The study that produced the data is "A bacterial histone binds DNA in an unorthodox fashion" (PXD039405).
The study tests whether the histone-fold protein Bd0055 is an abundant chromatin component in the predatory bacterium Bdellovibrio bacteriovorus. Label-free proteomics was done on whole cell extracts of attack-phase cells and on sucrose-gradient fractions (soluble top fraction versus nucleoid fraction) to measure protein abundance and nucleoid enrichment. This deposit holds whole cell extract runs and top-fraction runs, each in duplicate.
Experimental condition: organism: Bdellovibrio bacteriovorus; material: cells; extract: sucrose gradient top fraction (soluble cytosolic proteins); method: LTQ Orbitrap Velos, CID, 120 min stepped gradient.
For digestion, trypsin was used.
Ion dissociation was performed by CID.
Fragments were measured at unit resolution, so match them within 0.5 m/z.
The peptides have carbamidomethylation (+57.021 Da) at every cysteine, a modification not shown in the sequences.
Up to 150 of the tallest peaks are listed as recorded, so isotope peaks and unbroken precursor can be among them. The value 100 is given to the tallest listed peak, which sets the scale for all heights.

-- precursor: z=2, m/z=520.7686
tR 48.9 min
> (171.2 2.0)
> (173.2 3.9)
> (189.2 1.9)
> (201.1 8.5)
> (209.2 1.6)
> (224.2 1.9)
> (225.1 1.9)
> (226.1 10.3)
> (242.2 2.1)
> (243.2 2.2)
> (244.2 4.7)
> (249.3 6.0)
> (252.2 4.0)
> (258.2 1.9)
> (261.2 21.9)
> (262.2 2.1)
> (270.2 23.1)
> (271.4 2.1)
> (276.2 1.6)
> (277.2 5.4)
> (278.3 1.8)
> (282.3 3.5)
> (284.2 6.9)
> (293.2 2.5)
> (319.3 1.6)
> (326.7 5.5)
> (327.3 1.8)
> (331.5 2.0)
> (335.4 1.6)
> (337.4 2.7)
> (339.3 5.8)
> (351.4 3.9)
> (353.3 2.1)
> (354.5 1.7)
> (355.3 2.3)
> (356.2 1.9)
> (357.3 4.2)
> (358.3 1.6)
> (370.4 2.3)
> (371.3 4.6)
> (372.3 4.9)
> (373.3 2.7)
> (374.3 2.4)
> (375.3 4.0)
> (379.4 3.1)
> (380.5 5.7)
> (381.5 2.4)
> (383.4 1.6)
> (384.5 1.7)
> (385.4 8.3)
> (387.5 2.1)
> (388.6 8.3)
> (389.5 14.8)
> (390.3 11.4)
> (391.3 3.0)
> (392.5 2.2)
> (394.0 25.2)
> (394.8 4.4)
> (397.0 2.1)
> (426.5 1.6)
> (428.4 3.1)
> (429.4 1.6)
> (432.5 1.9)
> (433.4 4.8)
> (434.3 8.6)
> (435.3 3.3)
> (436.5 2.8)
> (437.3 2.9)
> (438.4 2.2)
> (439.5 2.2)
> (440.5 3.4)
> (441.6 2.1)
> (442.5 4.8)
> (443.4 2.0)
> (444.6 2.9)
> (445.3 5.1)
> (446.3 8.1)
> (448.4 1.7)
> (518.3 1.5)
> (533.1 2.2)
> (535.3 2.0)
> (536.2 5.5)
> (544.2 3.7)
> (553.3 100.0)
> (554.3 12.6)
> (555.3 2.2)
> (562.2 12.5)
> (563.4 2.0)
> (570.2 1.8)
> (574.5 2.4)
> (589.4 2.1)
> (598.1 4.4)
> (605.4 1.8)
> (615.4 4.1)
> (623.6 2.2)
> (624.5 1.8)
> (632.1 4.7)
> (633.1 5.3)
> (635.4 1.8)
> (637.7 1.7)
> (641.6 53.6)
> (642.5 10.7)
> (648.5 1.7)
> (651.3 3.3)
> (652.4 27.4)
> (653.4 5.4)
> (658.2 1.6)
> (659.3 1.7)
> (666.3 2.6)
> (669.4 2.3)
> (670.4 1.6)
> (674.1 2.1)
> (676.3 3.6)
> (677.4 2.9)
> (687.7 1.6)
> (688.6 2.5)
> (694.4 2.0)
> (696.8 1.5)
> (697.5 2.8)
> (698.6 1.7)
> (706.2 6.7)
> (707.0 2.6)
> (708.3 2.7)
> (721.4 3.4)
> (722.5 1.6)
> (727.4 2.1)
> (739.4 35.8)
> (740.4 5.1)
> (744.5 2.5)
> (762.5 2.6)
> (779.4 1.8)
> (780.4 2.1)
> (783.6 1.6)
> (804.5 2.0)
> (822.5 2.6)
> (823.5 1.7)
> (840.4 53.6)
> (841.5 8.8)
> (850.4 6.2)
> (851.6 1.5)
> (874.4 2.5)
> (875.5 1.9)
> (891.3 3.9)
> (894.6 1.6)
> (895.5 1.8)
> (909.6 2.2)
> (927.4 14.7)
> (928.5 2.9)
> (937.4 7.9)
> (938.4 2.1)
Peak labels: 261.2 y(2) +NK; 390.3 y(3) +E; 553.3 y(4) +Y; 652.4 y(5) +V; 739.4 y(6) +S; 840.4 y(7) +T; 927.4 y(8) +S; 201.1 b(2) +LS; 651.3 b(6); 780.4 b(7) +E; 243.2 y(2)-H2O; 244.2 y(2)-NH3; 536.2 y(4)-NH3; 721.4 y(6)-H2O; 822.5 y(7)-H2O; 371.3 b(4)-H2O; 762.5 b(7)-H2O; 173.2 a(2); 391.3 y(3) isotope; 554.3 y(4) isotope; 653.4 y(5) isotope; 722.5 y(6)-H2O isotope; 740.4 y(6) isotope; 823.5 y(7)-H2O isotope; 841.5 y(7) isotope; 928.5 y(8) isotope
Proposed peptide: LSTSVYENK - 0.99
Modified residues: none; Elemental formula: C45H73N11O17; Precursor mass error: +3.9 ppm; Explained intensity: 41%; Bonds covered: 7 of 8; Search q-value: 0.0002; Order not fixed by the main ion series: N8-K9